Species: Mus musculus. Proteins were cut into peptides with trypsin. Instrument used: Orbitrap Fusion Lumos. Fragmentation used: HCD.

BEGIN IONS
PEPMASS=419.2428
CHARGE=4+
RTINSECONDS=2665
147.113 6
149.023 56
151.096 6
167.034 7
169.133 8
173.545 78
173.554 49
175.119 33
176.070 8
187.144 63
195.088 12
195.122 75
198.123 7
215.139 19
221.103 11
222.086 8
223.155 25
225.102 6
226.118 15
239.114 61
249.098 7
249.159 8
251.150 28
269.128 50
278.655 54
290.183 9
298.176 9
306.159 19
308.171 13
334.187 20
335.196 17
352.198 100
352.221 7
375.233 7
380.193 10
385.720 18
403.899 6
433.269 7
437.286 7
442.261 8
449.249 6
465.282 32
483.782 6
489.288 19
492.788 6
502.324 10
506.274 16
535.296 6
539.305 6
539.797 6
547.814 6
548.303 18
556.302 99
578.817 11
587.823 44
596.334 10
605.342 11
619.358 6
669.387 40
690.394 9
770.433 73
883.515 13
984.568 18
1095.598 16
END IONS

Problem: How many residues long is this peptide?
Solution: A total of 14 residues.

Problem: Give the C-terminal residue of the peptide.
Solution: That is arginine (R).

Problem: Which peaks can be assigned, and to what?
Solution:
175.12	y(1) +R
306.16	y(2) +M
556.30	y(4) +HL
278.66	y(4)++
669.39	y(5) +I
335.20	y(5)++
770.43	y(6) +T
385.72	y(6)++
883.52	y(7) +L
442.26	y(7)++
984.57	y(8) +T
492.79	y(8)++
605.34	y(10)++ +PQ
403.90	y(10)+++
215.14	b(2) +LT
352.20	b(3) +H
465.28	b(4) +L
690.39	b(6) +PQ
483.78	y(8)-H2O++
1095.60	y(9)-NH3
547.81	y(9)-H2O++
548.30	y(9)-NH3++
596.33	y(10)-H2O++
334.19	b(3)-H2O
619.36	b(11)-H2O++
187.14	a(2)
437.29	a(4)
198.12	internal PQ-CO
221.10	internal TH-H2O
223.16	internal HL-CO
226.12	internal PQ
239.11	internal TH
251.15	internal HL
449.25	internal THLP

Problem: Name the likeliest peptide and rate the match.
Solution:
#1 LTHLPQTLTIHLMR | 0.99